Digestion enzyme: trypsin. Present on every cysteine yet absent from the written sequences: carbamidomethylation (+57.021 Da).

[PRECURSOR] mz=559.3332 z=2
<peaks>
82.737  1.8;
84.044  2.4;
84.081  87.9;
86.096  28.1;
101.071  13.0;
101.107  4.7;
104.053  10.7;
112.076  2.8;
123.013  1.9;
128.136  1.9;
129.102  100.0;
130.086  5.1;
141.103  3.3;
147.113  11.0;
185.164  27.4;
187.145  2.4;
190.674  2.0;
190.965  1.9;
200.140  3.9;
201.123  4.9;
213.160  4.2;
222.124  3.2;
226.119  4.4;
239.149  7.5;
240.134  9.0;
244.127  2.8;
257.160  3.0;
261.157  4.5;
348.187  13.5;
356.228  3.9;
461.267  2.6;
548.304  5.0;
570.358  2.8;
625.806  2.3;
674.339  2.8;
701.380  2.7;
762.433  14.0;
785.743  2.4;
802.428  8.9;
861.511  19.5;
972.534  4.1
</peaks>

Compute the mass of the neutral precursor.
Computed: 1116.652 Da. Method: (m/z − 1.00728) × 2.

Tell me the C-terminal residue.
Lysine, symbol K.

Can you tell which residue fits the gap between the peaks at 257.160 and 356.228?
Peak-to-peak difference 99.068; matches valine (V), residue mass 99.068.

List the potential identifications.
KQVTISISNK
Confidence: 99%
Other contenders: -

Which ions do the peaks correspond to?
84.044: imm. Q-NH3
84.081: imm. K-NH3
86.096: imm. L/I
101.071: imm. Q
101.107: a1
129.102: y1-H2O
130.086: y1-NH3
147.113: y1
239.149: b2-H2O
240.134: b2-NH3
244.127: y2-NH3
257.160: b2
261.157: y2
348.187: y3
356.228: b3
461.267: y4
548.304: y5
570.358: b5
762.433: y7
861.511: y8
972.534: y9-NH3